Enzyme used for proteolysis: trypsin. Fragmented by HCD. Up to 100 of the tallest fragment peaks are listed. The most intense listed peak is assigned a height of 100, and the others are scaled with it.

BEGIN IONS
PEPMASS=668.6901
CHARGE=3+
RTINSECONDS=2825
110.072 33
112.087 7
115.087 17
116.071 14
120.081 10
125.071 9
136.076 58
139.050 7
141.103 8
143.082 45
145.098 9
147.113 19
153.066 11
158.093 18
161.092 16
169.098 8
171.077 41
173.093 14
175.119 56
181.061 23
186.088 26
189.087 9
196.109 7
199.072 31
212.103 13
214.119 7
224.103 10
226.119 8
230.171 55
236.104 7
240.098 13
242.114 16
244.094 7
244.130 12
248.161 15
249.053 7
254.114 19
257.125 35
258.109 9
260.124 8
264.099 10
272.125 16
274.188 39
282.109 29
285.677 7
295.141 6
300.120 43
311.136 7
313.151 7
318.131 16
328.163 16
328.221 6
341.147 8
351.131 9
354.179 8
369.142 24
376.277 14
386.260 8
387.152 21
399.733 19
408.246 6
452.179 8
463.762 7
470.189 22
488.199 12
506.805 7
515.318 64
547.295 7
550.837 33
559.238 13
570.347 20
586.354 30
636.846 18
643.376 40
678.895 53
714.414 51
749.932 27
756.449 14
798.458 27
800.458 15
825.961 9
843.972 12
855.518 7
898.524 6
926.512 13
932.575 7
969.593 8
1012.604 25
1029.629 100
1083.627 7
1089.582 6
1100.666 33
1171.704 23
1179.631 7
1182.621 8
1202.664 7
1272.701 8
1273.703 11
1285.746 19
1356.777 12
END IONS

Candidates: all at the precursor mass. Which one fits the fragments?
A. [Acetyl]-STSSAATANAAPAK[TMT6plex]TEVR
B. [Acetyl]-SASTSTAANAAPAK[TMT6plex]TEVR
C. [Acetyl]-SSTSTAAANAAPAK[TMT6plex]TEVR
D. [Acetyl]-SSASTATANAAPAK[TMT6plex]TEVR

Which one? C, [Acetyl]-SSTSTAAANAAPAK[TMT6plex]TEVR. The b and y ion matches total 16 for A, 14 for B, 18 for C and 13 for D.

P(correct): 0.99
Interpreted peaks: 112.087 -> Imm-R-17; 115.087 -> int(AA-28); 141.103 -> int(AP-28); 143.082 -> int(AA); 145.098 -> int(TA-28); 158.093 -> y1-17; 169.098 -> int(AP); 173.093 -> int(TA); 175.119 -> y1; 186.088 -> int(AN); 189.087 -> a2; 199.072 -> b2-18; 214.119 -> int(AAA); 230.171 -> tag ion; 242.114 -> int(STA-18); 244.130 -> y4-17(2+); 257.125 -> int(AAN); 260.124 -> int(STA); 274.188 -> y2; 300.120 -> b3-18; 318.131 -> b3; 328.163 -> int(AAAN); 354.179 -> int(NAAP); 387.152 -> b4-18; 488.199 -> b5-18; 506.805 -> y7-17(2+); 515.318 -> y7(2+); 550.837 -> y8(2+); 559.238 -> b6-18; 586.354 -> y9(2+); 643.376 -> y10(2+); 678.895 -> y11(2+); 714.414 -> y12(2+); 749.932 -> y13(2+); 756.449 -> int(PAK[TMT6plex]TE); 800.458 -> y14(2+); 843.972 -> y15(2+); 855.518 -> int(PAK[TMT6plex]TEV); 932.575 -> y6; 1012.604 -> y7-17; 1029.629 -> y7; 1100.666 -> y8; 1171.704 -> y9; 1285.746 -> y10; 1356.777 -> y11